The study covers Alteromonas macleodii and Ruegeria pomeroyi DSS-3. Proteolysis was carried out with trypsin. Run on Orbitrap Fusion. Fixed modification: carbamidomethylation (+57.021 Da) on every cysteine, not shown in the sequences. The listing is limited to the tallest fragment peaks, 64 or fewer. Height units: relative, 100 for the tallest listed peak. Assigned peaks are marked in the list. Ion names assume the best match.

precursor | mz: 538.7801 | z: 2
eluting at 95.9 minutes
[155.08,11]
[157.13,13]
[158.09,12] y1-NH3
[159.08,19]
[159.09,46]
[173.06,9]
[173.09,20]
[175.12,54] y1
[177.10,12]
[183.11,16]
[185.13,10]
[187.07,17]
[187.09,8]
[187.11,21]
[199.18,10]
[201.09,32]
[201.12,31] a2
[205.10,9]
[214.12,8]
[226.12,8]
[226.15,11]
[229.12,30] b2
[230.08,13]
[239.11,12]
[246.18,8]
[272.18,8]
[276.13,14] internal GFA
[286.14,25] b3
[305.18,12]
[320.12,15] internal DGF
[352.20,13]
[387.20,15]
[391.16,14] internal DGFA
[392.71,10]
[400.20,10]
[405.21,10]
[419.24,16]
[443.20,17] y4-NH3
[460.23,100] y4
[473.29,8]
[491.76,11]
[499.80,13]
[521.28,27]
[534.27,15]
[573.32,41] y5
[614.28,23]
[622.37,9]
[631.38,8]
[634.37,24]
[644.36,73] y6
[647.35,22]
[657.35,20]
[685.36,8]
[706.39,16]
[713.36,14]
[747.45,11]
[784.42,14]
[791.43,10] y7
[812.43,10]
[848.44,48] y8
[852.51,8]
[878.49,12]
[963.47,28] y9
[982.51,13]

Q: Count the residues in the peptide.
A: Residues: 10.

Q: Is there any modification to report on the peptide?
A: No.

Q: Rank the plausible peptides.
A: LDGFALPMGR, confident

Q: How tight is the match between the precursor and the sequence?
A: We calculate m/z 538.7815, so the error is -2.6 ppm.